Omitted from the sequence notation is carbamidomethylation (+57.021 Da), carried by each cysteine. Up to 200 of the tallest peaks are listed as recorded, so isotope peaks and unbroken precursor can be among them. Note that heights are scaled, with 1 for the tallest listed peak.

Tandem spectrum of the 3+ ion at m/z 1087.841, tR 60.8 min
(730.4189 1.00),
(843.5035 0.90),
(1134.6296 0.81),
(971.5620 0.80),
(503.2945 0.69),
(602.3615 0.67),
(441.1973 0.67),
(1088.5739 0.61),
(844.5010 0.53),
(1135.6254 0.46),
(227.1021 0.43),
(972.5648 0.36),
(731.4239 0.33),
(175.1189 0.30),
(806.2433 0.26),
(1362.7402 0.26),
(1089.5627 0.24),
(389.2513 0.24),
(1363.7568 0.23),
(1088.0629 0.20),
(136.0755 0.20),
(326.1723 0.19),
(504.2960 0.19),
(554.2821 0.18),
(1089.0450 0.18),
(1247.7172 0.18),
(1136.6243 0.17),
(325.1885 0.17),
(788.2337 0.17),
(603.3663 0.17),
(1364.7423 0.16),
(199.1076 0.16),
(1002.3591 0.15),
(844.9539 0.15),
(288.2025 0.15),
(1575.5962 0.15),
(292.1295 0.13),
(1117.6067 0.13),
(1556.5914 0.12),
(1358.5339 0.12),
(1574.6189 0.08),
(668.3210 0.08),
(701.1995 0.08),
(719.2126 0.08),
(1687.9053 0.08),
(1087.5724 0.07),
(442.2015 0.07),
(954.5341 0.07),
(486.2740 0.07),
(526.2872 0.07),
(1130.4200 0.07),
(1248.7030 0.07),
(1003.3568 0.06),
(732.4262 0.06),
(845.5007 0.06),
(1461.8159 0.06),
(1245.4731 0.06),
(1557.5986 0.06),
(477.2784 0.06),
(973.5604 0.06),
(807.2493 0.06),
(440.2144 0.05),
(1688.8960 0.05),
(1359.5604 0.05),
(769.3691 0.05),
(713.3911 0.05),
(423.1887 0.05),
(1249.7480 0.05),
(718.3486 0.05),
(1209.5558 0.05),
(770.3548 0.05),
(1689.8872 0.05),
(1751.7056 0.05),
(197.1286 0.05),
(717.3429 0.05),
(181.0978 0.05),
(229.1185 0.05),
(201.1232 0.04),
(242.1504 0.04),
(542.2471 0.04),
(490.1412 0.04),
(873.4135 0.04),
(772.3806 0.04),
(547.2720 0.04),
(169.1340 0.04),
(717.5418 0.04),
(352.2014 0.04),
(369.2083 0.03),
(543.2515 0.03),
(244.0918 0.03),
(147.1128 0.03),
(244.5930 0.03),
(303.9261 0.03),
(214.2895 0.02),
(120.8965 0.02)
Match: GSDDDGGDSPVQDIDTPEVDLYQLQVNTLR (99%)
PTMs: none
Formula: C136H213N37O56
Calculated mass: 3260.4957 Da
Matched intensity: 81%
Bond coverage: 19 of 29
Source protein: Histone deacetylase complex subunit SAP30 (SAP30, O75446)
Position in protein: 130-159
Measured neutral mass: 3260.501 Da
Order taken from the database: G1-D5, G6-D8, P10-V11, D13-I14, D15-T16, P17-E18
Marked peaks: y6 at 730.4189; y7 at 843.5035; y9 at 1134.6296; y8 at 971.5620; y4 at 503.2945; y5 at 602.3615; internal PEVD at 441.1973; y7 iso1 at 844.5010; y9 iso1 at 1135.6254; internal PE at 227.1021; y8 iso1 at 972.5648; y6 iso1 at 731.4239; y1 at 175.1189; b9 at 806.2433; y11 at 1362.7402; y3 at 389.2513; immonium Y at 136.0755; internal PEV at 326.1723; y4 iso1 at 504.2960; internal PEVDL at 554.2821; y10 at 1247.7172; y9 iso2 at 1136.6243; internal PVQ at 325.1885; b9-H2O at 788.2337; y5 iso1 at 603.3663; internal TP at 199.1076; b11 at 1002.3591; y2 at 288.2025; internal YQ at 292.1295; y9-NH3 at 1117.6067; b16-H2O at 1556.5914; b14 at 1358.5339; b16 at 1574.6189; internal PVQDID at 668.3210; b8-H2O at 701.1995; b8 at 719.2126; y14 at 1687.9053; internal PEVD iso1 at 442.2015; y8-NH3 at 954.5341; b12 at 1130.4200; b11 iso1 at 1003.3568; y6 iso2 at 732.4262; y7 iso2 at 845.5007; y12 at 1461.8159; b16-H2O iso1 at 1557.5986; y8-H2O^2 at 477.2784; y8 iso2 at 973.5604; b9 iso1 at 807.2493; internal PVQD at 440.2144; y14 iso1 at 1688.8960; y6-NH3 at 713.3911; y14 iso2 at 1689.8872; internal PV at 197.1286; internal PEVDLY at 717.3429; internal TP-H2O at 181.0978; internal DI at 229.1185; internal DI-CO at 201.1232; internal QL at 242.1504; b5 at 490.1412; internal PV-CO at 169.1340; internal QD at 244.0918

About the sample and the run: The sample is from Homo sapiens. The digest was prepared with trypsin. Fragmentation by HCD.